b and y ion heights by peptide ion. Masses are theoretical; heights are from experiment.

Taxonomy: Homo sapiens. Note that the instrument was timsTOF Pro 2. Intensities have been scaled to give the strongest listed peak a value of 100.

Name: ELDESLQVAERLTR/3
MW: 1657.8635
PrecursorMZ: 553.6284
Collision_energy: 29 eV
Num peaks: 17
243.134 6 b(2)
358.161 7 b(3)
373.219 8 y(6)++
389.251 9 y(3)
422.754 15 y(7)++
486.783 29 y(8)++
487.203 7 b(4)
543.325 48 y(9)++
545.352 7 y(4)
586.841 49 y(10)++
651.362 51 y(11)++
674.394 5 y(5)
708.876 100 y(12)++
745.432 3 y(6)
765.418 12 y(13)++
844.500 3 y(7)
972.559 8 y(8)

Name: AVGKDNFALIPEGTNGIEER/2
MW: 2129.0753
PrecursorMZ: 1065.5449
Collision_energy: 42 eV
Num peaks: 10
304.162 100 y(2)
717.353 20 y(6)
732.367 62 b(7)
803.405 88 b(8)
818.400 42 y(7)
875.422 90 y(8)
916.489 40 b(9)
1029.573 83 b(10)
1101.517 83 y(10)
1214.601 18 y(11)

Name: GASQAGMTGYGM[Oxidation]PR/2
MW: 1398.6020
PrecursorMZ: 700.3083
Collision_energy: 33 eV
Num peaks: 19
216.098 37 b(3)
272.172 34 y(2)
344.156 39 b(4)
415.194 60 b(5)
419.207 32 y(3)
472.215 33 b(6)
476.229 92 y(4)
603.255 26 b(7)
639.292 26 y(5)
696.313 100 y(6)
704.303 35 b(8)
761.325 26 b(9)
797.361 64 y(7)
924.388 16 b(10)
928.402 44 y(8)
985.423 47 y(9)
1056.460 61 y(10)
1128.445 24 b(12)
1184.519 13 y(11)

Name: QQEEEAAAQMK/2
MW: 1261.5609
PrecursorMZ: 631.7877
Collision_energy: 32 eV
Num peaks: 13
257.124 52 b(2)
278.153 52 y(2)
386.167 7 b(3)
406.212 38 y(3)
477.249 38 y(4)
548.286 43 y(5)
619.323 61 y(6)
748.366 100 y(7)
786.326 33 b(7)
877.408 26 y(8)
1006.451 36 y(9)
1116.463 19 b(10)
1134.510 8 y(10)

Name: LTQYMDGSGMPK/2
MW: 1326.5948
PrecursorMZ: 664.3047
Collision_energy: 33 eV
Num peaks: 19
244.166 27 y(2)
343.198 10 b(3)
375.206 10 y(3)
432.228 10 y(4)
506.261 25 b(4)
519.260 8 y(5)
576.281 18 y(6)
637.301 10 b(5)
691.308 59 y(7)
752.328 10 b(6)
809.350 6 b(7)
822.348 97 y(8)
896.382 2 b(8)
953.403 7 b(9)
985.412 100 y(9)
1084.444 10 b(10)
1113.470 18 y(10)
1181.497 4 b(11)
1214.518 8 y(11)

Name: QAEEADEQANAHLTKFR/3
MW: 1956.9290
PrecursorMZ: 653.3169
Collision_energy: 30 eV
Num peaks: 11
436.759 100 y(7)++
551.330 19 y(4)
657.849 62 y(11)++
664.414 60 y(5)
715.363 62 y(12)++
750.881 49 y(13)++
815.403 27 y(14)++
872.510 29 y(7)
879.924 46 y(15)++
901.353 21 b(8)
986.553 27 y(8)

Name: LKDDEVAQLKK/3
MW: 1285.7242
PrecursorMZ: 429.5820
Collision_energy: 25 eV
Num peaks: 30
236.624 3 b(4)++
242.186 12 b(2)
258.679 3 y(4)++
275.208 15 y(2)
294.197 6 y(5)++
301.145 7 b(5)++
343.732 8 y(6)++
350.679 5 b(6)++
357.213 5 b(3)
386.198 3 b(7)++
388.292 29 y(3)
408.253 6 y(7)++
450.227 3 b(8)++
465.766 19 y(8)++
472.240 19 b(4)
506.769 3 b(9)++
516.350 40 y(4)
523.280 46 y(9)++
570.817 2 b(10)++
587.327 77 y(10)++
587.388 100 y(5)
601.283 63 b(5)
686.456 24 y(6)
700.351 33 b(6)
771.388 14 b(7)
815.499 9 y(7)
899.447 9 b(8)
930.525 3 y(8)
1012.531 3 b(9)
1045.552 11 y(9)

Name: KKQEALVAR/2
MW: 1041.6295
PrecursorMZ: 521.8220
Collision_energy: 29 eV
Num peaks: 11
257.197 34 b(2)
458.309 72 y(4)
514.298 82 b(4)
529.346 53 y(5)
585.336 34 b(5)
658.388 65 y(6)
698.420 15 b(6)
786.447 100 y(7)
797.488 22 b(7)
868.525 44 b(8)
914.542 39 y(8)

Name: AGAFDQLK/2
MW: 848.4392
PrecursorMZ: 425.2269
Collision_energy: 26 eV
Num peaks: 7
260.197 20 y(2)
388.255 18 y(3)
462.198 18 b(5)
503.282 44 y(4)
650.351 93 y(5)
721.388 79 y(6)
778.409 100 y(7)